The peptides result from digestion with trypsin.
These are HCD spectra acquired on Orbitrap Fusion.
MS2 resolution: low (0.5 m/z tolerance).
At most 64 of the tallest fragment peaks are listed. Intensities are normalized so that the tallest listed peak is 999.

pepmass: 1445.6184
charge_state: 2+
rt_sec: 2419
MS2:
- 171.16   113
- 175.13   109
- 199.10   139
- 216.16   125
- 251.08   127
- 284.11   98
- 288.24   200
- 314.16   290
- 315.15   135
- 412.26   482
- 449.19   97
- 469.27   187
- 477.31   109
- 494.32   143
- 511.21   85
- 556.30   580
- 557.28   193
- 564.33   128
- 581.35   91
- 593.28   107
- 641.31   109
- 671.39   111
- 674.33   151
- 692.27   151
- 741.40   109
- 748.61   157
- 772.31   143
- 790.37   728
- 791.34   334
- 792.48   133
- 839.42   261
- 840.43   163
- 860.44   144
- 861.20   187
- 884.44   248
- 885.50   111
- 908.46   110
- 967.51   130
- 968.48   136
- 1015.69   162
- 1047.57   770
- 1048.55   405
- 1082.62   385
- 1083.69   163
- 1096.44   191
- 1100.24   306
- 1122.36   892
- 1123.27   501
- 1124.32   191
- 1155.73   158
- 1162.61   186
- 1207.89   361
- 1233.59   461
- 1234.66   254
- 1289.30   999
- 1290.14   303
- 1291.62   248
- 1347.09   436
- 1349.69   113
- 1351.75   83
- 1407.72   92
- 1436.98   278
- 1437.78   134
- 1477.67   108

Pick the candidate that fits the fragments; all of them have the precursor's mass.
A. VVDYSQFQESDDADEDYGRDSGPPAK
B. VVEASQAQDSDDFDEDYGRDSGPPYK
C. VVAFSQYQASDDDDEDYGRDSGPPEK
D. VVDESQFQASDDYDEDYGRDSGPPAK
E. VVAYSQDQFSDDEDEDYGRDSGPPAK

Candidate A.

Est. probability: 0.99
Peak annotations:
y4	412.26
y5	469.27
y6	556.30
y7	671.39
y9	884.44
y10	1047.57
y11	1162.61
y12	1291.62
y14	1477.67
y20++	1100.24
y22++	1207.89
y23++	1289.30
b2	199.10
b3	314.16
b4	477.31
b5	564.33
b6	692.27
b7	839.42
b8	967.51
b9	1096.44
b6-H2O	674.33
a2	171.16
a4	449.19
y6 13C	557.28
b7 13C	840.43
y9 13C	885.50
y10 13C	1048.55